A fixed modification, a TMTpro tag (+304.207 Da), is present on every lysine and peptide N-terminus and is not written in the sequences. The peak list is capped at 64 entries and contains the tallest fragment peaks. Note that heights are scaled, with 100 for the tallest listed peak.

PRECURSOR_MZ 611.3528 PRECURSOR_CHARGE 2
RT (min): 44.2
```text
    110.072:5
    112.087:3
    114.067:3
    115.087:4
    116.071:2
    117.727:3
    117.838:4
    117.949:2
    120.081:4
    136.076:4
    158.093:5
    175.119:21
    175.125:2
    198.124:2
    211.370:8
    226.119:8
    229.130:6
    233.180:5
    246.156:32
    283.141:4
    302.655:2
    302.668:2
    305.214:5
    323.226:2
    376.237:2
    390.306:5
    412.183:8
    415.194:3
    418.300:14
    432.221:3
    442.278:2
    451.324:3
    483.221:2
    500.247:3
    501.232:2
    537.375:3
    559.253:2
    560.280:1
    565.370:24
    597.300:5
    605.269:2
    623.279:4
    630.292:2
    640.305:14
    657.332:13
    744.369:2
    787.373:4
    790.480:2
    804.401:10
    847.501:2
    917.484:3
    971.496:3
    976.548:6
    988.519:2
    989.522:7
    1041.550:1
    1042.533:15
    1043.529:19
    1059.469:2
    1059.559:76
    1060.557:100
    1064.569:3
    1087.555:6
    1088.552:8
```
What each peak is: {"y1 +R": 175.119, "y2 +A": 246.156, "y4 +GE": 432.221, "y5 +Q": 560.280, "y6 +P": 657.332, "y7 +F": 804.401, "b1 +L": 418.300, "b2 +F": 565.370, "b4 +PQ": 790.480, "b5 +G": 847.501, "b6 +E": 976.548, "y1-NH3": 158.093, "y2-NH3": 229.130, "y4-NH3": 415.194, "y6-NH3": 640.305, "y7-NH3": 787.373, "a1": 390.306, "a2": 537.375, "int. PQG": 283.141, "int. PQGE": 412.183, "int. PQGEA": 483.221, "immonium R-NH3": 112.087, "immonium F": 120.081, "cleaved tag": 305.214}
Proposed peptide: LFPQGEAR
Conf.: very strong
Monoisotopic mass: 1220.6838 Da
Share of listed intensity explained: 37%
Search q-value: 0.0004
From protein: Nestin (Nes, Q6P5H2)
Protein positions: 1576-1583
Taxon: Mus musculus

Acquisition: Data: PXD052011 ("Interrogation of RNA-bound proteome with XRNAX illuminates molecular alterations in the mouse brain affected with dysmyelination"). The sample analysed here came from Mus musculus. Conditions of this sample: material: whole brain. The proteins were cleaved with trypsin. The instrument in this experiment was Q Exactive HF-X; ions were fragmented by HCD.